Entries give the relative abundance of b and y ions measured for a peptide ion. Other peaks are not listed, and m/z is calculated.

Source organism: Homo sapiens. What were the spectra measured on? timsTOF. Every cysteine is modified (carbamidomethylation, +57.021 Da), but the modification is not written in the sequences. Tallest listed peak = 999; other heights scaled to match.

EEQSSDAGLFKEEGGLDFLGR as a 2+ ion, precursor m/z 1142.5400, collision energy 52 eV
474.183 999 b4
492.293 624 y4
676.242 861 b6
747.279 549 b7
963.489 637 y9
1367.695 250 y12
1608.838 699 y15

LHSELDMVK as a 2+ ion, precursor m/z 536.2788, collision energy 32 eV
251.150 372 b2
338.182 313 b3
377.222 327 y3
467.225 600 b4
492.249 594 y4
695.336 999 b6
734.375 215 y6
821.407 294 y7
826.376 620 b7
925.445 405 b8

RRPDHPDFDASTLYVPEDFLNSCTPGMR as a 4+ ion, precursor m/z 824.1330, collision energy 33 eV
437.718 528 b7 2+
460.234 522 y4
561.281 326 y5
647.800 668 b11 2+
698.324 421 b12 2+
721.312 56 y6
754.866 421 b13 2+
762.334 483 y13 2+
808.344 118 y7
836.397 331 b14 2+
885.932 999 b15 2+
922.387 775 y8
1056.493 286 b18 2+
1130.027 432 b19 2+
1182.539 213 y10

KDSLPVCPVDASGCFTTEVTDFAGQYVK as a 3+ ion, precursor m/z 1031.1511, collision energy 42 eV
244.129 403 b2
246.181 627 y2
409.245 333 y3
444.245 558 b4
537.303 186 y4
541.298 434 b5
556.276 604 b10 2+
591.795 837 b11 2+
594.325 899 y5
635.311 426 b12 2+
640.366 983 b6
663.822 875 b13 2+
665.362 875 y6
679.335 728 y12 2+
729.859 705 y13 2+
743.837 147 b14 2+
800.397 999 b7
803.393 287 y14 2+
812.430 697 y7
817.371 627 b15 2+
867.895 643 b16 2+
883.409 496 y15 2+
911.919 387 y16 2+
918.419 736 b17 2+
927.457 472 y8
955.435 875 y17 2+
982.940 403 b18 2+
996.518 410 b9
1028.505 728 y9
1032.474 596 b19 2+
1082.998 527 b20 2+
1098.002 263 y20 2+
1111.545 178 b10
1127.573 550 y10
1140.512 519 b21 2+
1146.528 619 y21 2+
1214.046 465 b22 2+
1226.543 604 y22 2+
1249.564 387 b23 2+
1256.616 341 y11
1269.614 318 b12
1278.075 596 b24 2+
1324.604 480 y24 2+
1326.636 434 b13
1342.104 465 b25 2+
1357.663 465 y12
1423.636 488 b26 2+
1424.662 70 y26 2+
1458.711 333 y13
1633.735 325 b15

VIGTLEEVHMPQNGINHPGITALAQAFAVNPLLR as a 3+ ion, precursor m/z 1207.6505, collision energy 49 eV
498.340 923 y4
711.451 283 y6
742.398 386 b7
876.512 801 y17 2+
929.557 283 y8
978.525 189 b9
1087.116 999 y21 2+
1109.566 763 b10
1128.652 735 y10
1505.284 565 b29 2+

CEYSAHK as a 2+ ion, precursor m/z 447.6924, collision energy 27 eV
284.172 954 y2
290.081 684 b2
355.209 531 y3
442.241 792 y4
453.144 702 b3
605.304 999 y5
734.347 243 y6
748.272 675 b6

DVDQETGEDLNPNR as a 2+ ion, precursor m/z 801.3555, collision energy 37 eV
330.130 354 b3
386.215 999 y3
458.188 341 b4
500.258 902 y4
587.231 341 b5
613.342 764 y5
688.278 400 b6
728.369 460 y6
745.300 249 b7
857.411 97 y7
874.342 120 b8
914.433 180 y8
989.369 97 b9
1015.480 442 y9
1102.453 331 b10
1144.523 281 y10
1216.496 143 b11
1272.582 134 y11

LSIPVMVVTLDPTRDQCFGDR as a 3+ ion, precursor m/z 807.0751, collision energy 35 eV
314.207 831 b3
510.329 572 b5
626.280 534 y10 2+
740.336 739 y12 2+
782.325 755 y6
840.394 397 y14 2+
889.928 519 y15 2+
955.448 999 y16 2+
1053.509 755 y18 2+
1053.638 359 b10
1065.540 625 b19 2+
1110.051 816 y19 2+

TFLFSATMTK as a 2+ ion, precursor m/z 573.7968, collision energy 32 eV
248.160 814 y2
249.123 259 b2
362.207 666 b3
379.201 721 y3
480.249 768 y4
551.286 555 y5
638.318 999 y6
785.386 666 y7
898.470 925 y8
899.433 416 b8
1045.539 370 y9